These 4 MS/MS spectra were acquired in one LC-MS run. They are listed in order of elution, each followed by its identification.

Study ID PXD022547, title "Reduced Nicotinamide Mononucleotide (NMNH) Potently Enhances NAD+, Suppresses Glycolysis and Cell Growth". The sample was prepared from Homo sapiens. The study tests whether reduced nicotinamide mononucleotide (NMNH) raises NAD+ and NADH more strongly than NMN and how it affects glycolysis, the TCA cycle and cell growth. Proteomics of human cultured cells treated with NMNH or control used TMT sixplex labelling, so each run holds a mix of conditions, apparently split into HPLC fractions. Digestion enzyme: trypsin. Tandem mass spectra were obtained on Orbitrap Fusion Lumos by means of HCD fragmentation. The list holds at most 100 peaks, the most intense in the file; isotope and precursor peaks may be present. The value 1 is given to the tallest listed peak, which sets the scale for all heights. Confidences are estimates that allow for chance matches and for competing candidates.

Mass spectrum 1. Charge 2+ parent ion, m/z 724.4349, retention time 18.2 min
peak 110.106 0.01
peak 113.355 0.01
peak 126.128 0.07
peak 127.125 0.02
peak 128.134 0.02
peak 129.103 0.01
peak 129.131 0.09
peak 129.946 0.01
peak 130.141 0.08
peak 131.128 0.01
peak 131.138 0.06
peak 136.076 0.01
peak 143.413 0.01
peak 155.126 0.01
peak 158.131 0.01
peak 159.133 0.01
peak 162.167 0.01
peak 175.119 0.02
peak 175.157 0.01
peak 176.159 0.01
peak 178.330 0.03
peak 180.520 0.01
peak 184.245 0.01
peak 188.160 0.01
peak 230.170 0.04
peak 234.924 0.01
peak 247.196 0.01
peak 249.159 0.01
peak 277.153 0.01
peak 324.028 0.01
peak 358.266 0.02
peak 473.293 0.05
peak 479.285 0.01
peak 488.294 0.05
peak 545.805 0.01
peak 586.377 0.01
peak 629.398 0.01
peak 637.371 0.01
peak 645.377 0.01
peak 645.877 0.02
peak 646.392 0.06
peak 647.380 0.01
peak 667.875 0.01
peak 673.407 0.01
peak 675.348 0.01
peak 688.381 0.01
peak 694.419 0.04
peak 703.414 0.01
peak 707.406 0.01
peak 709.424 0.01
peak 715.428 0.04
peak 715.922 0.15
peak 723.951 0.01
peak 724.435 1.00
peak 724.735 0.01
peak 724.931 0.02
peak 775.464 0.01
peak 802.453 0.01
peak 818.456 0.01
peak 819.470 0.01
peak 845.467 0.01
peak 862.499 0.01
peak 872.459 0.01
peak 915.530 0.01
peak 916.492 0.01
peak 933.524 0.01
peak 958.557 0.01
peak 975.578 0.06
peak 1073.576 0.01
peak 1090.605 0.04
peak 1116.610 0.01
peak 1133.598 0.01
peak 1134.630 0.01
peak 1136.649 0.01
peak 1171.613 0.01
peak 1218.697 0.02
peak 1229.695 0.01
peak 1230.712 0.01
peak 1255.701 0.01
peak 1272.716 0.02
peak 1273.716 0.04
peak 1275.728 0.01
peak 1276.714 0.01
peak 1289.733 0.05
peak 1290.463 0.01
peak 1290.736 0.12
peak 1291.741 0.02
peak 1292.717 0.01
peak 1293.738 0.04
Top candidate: (tmt)-KDISENK(tmt)R
ID confidence: probable
Fragment annotation:
* 126.128 = tag reporter
* 127.125 = tag reporter
* 128.134 = tag reporter
* 129.131 = tag reporter
* 130.141 = tag reporter
* 131.138 = tag reporter
* 175.119 = y1
* 230.170 = intact tag
* 358.266 = b1
* 473.293 = b2
* 479.285 = y6-H2O++
* 488.294 = y6++
* 545.805 = y7++
* 586.377 = b3
* 629.398 = y3-NH3
* 673.407 = b4
* 688.381 = int(SENK(tmt))
* 715.428 = precursor-H2O++
* 715.922 = precursor-NH3++
* 724.435 = precursor++
* 724.931 = precursor++ iso1
* 775.464 = y4
* 802.453 = b5
* 845.467 = y5-NH3
* 862.499 = y5
* 916.492 = b6
* 958.557 = y6-NH3
* 975.578 = y6
* 1073.576 = y7-NH3
* 1090.605 = y7

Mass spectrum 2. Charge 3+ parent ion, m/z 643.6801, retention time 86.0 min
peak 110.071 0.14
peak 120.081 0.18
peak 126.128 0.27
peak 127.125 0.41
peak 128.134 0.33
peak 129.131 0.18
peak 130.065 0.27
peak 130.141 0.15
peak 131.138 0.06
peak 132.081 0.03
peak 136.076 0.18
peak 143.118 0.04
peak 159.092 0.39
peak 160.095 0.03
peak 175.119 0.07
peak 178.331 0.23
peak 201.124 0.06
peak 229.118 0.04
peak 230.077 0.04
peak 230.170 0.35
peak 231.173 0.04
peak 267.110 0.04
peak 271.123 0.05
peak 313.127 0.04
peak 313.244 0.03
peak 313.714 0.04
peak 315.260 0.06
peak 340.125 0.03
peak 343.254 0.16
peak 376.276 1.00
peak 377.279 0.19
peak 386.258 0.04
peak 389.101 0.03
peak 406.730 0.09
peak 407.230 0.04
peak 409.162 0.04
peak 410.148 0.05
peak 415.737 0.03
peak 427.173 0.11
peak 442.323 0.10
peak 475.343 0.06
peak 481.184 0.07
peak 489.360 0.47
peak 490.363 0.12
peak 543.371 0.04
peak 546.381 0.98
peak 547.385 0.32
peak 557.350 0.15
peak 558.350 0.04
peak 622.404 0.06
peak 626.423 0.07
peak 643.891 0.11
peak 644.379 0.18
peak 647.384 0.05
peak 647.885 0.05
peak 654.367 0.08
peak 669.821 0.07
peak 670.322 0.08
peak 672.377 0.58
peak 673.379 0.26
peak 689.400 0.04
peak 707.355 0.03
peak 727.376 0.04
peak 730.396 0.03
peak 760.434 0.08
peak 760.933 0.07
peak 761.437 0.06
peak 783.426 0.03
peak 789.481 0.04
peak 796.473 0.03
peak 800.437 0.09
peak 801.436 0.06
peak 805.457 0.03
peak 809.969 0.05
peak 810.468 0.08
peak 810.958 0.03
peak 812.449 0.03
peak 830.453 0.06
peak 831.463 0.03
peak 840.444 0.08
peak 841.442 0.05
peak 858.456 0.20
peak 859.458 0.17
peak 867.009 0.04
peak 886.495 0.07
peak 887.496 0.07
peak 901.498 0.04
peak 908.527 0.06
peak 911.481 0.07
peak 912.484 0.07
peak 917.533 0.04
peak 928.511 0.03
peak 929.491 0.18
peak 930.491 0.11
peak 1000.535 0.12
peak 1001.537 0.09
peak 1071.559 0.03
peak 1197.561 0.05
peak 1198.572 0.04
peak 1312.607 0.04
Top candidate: (tmt)-IVDDWAND(-h2o)GWGLK(tmt)
ID confidence: probable
Fragment annotation:
* 126.128 = tag reporter
* 127.125 = tag reporter
* 128.134 = tag reporter
* 129.131 = tag reporter
* 130.141 = tag reporter
* 131.138 = tag reporter
* 159.092 = immonium W
* 160.095 = immonium W iso1
* 230.170 = intact tag
* 231.173 = intact tag iso1
* 315.260 = a1
* 340.125 = int(AND(-h2o)G)
* 343.254 = b1
* 376.276 = y1
* 377.279 = y1 iso1
* 442.323 = b2
* 489.360 = y2
* 490.363 = y2 iso1
* 546.381 = y3
* 547.385 = y3 iso1
* 557.350 = b3
* 558.350 = b3 iso1
* 644.379 = a4
* 654.367 = b4-H2O
* 672.377 = b4
* 673.379 = b4 iso1
* 789.481 = y5
* 840.444 = b5-H2O
* 841.442 = b5-H2O iso1
* 858.456 = b5
* 859.458 = b5 iso1
* 886.495 = y6
* 887.496 = y6 iso1
* 901.498 = a6
* 911.481 = b6-H2O
* 912.484 = b6-H2O iso1
* 929.491 = b6
* 930.491 = b6 iso1
* 1000.535 = y7
* 1001.537 = y7 iso1

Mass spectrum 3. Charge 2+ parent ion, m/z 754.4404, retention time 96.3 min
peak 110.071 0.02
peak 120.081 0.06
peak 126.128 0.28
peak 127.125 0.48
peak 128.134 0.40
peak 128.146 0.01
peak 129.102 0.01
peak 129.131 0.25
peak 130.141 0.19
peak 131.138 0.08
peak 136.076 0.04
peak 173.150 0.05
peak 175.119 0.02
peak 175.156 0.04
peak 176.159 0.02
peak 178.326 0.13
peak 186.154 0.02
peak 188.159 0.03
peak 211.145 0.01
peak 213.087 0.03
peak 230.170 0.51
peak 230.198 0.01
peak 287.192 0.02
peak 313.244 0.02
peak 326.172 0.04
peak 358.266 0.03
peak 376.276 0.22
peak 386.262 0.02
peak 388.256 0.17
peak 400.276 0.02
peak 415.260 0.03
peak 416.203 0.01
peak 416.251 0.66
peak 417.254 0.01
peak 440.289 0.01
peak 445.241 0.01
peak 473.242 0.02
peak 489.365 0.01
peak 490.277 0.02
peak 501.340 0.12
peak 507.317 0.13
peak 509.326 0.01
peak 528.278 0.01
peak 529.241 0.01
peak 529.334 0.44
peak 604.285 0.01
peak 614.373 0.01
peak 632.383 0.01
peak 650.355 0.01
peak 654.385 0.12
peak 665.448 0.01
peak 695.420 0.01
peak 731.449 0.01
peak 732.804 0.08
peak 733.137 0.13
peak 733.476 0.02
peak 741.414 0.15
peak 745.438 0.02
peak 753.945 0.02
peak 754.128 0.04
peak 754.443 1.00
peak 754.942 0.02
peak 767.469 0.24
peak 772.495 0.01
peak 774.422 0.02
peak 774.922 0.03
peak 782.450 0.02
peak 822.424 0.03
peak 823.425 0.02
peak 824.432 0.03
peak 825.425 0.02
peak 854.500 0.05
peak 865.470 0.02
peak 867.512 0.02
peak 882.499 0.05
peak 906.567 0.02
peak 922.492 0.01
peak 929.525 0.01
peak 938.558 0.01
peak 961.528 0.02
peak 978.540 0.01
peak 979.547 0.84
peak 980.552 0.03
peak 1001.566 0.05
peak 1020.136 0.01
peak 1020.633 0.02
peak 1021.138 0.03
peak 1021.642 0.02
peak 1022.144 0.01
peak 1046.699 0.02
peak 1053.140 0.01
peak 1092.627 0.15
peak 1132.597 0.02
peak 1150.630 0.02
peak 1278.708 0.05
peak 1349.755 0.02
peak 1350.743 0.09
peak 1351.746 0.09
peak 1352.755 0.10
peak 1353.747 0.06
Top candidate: (tmt)-WIPDLFMK(tmt)
ID confidence: secure
Fragment annotation:
* 120.081 = immonium F
* 126.128 = tag reporter
* 127.125 = tag reporter
* 128.134 = tag reporter
* 129.131 = tag reporter
* 130.141 = tag reporter
* 131.138 = tag reporter
* 211.145 = int(IP)
* 213.087 = int(PD)
* 230.170 = intact tag
* 326.172 = int(IPD)
* 358.266 = y1-H2O
* 376.276 = y1
* 388.256 = a1
* 416.251 = b1
* 417.254 = b1 iso1
* 473.242 = int(PDLF)
* 490.277 = y6++
* 501.340 = a2
* 507.317 = y2
* 529.334 = b2
* 654.385 = y3
* 741.414 = b4
* 745.438 = precursor-H2O++
* 754.443 = precursor++
* 754.942 = precursor++ iso1
* 767.469 = y4
* 854.500 = b5
* 865.470 = y5-NH3
* 882.499 = y5
* 979.547 = y6
* 980.552 = y6 iso1
* 1001.566 = b6
* 1092.627 = y7
* 1132.597 = b7

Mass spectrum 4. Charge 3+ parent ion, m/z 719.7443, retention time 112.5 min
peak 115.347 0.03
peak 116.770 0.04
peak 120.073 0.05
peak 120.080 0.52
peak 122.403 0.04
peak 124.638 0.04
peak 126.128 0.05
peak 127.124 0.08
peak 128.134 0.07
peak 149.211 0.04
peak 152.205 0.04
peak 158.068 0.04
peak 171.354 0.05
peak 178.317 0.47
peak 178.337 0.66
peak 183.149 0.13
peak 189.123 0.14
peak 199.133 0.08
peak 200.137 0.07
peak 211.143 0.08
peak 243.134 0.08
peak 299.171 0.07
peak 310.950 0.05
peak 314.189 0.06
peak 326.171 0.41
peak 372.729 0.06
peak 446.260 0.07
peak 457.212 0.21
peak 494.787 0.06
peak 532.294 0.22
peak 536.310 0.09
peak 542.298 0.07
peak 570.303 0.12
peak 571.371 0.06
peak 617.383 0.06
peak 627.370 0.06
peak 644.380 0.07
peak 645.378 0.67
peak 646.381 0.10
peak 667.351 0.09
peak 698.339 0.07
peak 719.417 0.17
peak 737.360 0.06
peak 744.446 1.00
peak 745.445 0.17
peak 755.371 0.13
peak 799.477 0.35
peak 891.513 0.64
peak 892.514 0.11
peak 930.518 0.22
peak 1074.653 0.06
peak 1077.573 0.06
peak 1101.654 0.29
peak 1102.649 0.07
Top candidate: (tmt)-NSTIVFPLPIDMLQGIIG
ID confidence: probable
Fragment annotation:
* 120.080 = immonium F
* 126.128 = tag reporter
* 127.124 = tag reporter
* 128.134 = tag reporter
* 183.149 = int(PL-CO)
* 189.123 = y2
* 211.143 = int(PL)
* 299.171 = int(LQG)
* 326.171 = int(PID)
* 457.212 = int(PIDM)
* 532.294 = b3
* 536.310 = int(PLPID)
* 617.383 = a4
* 627.370 = b4-H2O
* 645.378 = b4
* 646.381 = b4 iso1
* 667.351 = int(PLPIDM)
* 744.446 = b5
* 745.445 = b5 iso1
* 891.513 = b6
* 892.514 = b6 iso1
* 1101.654 = b8
* 1102.649 = b8 iso1